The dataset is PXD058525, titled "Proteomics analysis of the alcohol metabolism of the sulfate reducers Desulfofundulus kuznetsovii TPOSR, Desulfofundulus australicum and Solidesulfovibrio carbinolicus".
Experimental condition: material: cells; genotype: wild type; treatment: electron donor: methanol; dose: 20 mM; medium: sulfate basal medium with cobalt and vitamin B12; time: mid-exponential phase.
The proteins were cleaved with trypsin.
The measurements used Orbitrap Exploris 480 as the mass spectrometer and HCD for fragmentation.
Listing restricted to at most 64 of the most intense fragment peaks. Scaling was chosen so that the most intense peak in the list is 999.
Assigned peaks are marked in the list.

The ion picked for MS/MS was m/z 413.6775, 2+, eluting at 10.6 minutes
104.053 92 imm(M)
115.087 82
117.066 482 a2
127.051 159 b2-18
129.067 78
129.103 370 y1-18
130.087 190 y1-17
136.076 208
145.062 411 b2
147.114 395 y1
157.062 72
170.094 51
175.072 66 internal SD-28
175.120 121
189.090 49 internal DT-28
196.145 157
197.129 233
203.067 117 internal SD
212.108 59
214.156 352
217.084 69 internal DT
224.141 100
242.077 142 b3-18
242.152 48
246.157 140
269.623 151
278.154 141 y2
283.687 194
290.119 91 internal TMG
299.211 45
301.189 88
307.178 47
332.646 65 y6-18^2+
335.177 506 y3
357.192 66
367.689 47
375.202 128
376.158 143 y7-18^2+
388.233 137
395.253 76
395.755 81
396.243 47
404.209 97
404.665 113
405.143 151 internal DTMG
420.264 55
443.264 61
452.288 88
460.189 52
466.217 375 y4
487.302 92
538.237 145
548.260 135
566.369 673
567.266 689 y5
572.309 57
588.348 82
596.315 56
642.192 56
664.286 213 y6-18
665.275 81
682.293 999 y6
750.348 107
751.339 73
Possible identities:
1. GSDTMGMK, firm
Mods: none; Elemental formula: C31H55N9O13S2; Calculated monoisotopic mass: 825.3361 Da; Precursor error: +5.3 ppm; Matched intensity: 55%; Backbone bonds with an ion: 6 of 7; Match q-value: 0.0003; Protein: Type I-C CRISPR-associated protein Cas7/Csd2 (cas7c, A0A4P6HPD2); Neutral mass: 825.340 Da; Residues the ladder does not order: G1-S2